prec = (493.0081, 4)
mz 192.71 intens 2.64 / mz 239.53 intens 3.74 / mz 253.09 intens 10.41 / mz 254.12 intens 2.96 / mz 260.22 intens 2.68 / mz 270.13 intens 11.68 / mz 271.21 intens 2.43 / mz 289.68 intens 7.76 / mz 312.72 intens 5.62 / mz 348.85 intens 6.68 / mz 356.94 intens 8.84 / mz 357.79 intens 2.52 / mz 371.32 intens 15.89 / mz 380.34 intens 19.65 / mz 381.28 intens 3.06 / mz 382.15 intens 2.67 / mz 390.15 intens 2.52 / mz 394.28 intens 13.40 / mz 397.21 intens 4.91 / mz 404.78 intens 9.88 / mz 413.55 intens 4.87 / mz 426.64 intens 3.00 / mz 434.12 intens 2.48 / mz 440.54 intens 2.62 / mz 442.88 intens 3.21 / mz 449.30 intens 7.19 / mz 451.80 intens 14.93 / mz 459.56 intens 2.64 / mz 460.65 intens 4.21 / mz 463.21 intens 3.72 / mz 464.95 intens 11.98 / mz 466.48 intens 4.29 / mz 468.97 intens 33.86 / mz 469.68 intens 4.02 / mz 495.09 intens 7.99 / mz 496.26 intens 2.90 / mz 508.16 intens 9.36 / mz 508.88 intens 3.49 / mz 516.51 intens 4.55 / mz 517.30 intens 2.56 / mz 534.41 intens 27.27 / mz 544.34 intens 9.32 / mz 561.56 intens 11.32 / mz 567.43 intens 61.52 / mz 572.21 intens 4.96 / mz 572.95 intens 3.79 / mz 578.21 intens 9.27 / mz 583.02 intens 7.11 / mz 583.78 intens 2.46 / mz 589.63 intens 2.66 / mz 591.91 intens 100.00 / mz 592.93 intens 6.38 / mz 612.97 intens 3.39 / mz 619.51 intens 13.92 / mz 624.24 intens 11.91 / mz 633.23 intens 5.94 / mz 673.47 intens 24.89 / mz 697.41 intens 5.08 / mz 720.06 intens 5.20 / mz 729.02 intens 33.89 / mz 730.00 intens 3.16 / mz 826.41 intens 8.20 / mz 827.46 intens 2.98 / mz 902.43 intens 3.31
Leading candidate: LRPQT[Formyl]YDLQESNVHLK
Probability: 0.70
Alternative assignments: [Formyl]-LRPQTYDLQESNVHLK (0.15)
Peak annotations for the leading candidate: y2 at 260.22; y3 at 397.21; y6 at 697.41; y7 at 826.41; y9++ at 534.41; y10++ at 591.91; y11++ at 673.47; y14+++ at 567.43; y15+++ at 619.51; b2 at 270.13; b4 at 495.09; b5 at 624.24; b6++ at 394.28; b7 at 902.43; b7++ at 451.80; b8++ at 508.16; b9++ at 572.21; y8-H2O++ at 468.97; b2-NH3 at 253.09; y7 isotope at 827.46

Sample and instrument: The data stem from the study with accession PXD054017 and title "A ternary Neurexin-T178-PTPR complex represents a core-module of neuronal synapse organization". The study covers Mus musculus and Rattus norvegicus. Conditions of this sample: material: brain membrane fraction; treatment: affinity purification with anti-TAFA2; method: Orbitrap Elite, CID top10. The digestion used trypsin. Fragment ions were generated by CID. Fragments were measured at unit resolution, so match them within 0.5 m/z.